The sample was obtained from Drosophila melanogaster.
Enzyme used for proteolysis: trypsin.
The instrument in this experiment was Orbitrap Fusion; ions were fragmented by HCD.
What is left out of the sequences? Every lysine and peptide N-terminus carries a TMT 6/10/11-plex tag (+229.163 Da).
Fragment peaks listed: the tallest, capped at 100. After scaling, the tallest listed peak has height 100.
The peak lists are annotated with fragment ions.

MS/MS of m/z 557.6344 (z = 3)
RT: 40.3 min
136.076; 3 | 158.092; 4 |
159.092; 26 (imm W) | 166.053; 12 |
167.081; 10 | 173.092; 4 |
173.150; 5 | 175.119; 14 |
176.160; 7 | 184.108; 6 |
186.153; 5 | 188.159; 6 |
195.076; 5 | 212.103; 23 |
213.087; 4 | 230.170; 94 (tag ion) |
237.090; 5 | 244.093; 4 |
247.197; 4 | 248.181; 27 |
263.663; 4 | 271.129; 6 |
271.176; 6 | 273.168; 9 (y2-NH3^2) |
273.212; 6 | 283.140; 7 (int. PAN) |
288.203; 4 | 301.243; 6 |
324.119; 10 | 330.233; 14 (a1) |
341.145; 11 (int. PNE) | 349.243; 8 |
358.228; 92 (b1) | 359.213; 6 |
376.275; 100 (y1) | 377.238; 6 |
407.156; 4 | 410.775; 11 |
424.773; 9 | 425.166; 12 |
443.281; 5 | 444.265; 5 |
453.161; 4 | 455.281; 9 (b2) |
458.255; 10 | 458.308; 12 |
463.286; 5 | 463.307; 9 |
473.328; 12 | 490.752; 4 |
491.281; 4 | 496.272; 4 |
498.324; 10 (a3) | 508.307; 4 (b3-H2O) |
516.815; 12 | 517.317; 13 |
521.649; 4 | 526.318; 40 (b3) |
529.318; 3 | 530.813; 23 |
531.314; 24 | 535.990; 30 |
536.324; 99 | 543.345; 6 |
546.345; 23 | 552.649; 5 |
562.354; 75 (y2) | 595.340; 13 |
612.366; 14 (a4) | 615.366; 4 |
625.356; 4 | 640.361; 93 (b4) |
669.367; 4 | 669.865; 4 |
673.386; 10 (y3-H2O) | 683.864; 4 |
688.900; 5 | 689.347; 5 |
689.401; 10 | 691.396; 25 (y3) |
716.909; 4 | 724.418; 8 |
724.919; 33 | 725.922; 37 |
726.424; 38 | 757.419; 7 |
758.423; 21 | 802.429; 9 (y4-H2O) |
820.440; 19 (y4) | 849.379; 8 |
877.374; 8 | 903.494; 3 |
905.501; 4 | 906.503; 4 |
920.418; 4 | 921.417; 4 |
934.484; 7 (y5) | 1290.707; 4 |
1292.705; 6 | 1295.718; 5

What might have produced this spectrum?
QPANPNEEWK
Est. probability: 99%

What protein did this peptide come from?
Actin-histidine N-methyltransferase (Setd3, Q9W3U1), residues 69 to 78.

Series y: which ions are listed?
y1, y2, y3, y4 and y5.

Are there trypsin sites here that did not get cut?
No missed cleavages.

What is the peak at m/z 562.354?
At m/z 562.354 the ion is y2, which denotes the last 2 residues (WK), charge 1+.